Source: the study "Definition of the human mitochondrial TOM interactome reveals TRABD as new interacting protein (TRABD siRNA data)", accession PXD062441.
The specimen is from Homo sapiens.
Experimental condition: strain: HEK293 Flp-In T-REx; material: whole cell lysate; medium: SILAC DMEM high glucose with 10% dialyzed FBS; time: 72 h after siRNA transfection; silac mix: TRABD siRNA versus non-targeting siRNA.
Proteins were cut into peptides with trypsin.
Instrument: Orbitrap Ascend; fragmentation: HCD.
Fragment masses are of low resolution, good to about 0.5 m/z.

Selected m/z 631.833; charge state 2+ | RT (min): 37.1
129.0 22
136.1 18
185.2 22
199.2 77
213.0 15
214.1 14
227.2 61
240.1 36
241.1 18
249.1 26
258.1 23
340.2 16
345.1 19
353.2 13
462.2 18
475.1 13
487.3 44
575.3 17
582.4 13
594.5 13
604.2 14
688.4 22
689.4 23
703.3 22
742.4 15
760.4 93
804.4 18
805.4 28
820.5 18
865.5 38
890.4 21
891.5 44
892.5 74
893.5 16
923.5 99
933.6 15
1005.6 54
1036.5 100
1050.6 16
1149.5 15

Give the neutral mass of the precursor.
In daltons, 1261.651, from (m/z − 1.00728) × 2.

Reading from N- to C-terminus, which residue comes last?
Arginine [R].

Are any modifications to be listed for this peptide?
Yes. The peptide carries the following: a heavy SILAC label on R12.

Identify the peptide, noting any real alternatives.
LILYGTDGSGTR(+10)
Assignment confidence: secure, 99%

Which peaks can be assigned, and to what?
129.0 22 unknown
136.1 18 imm Y
185.2 22 y1
199.2 77 a2
213.0 15 unknown
214.1 14 unknown
227.2 61 b2
240.1 36 unknown
241.1 18 unknown
249.1 26 unknown
258.1 23 unknown
340.2 16 b3
345.1 19 unknown
353.2 13 unknown
462.2 18 y9++
475.1 13 unknown
487.3 44 y5
575.3 17 y11++
582.4 13 unknown
594.5 13 unknown
604.2 14 unknown
688.4 22 unknown
689.4 23 unknown
703.3 22 y7
742.4 15 y8-H2O
760.4 93 y8
804.4 18 unknown
805.4 28 unknown
820.5 18 unknown
865.5 38 unknown
890.4 21 unknown
891.5 44 unknown
892.5 74 unknown
893.5 16 unknown
923.5 99 y9
933.6 15 unknown
1005.6 54 unknown
1036.5 100 y10
1050.6 16 a11
1149.5 15 y11

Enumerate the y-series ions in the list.
y1, y5, y7, y8, y9, y10 and y11.

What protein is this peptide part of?
Glucosaminyl-phosphatidylinositol-acyltransferase PIGW (PIGW, Q7Z7B1), residues 284 to 295.

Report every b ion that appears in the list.
b2 and b3.

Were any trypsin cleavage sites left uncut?
Zero missed sites.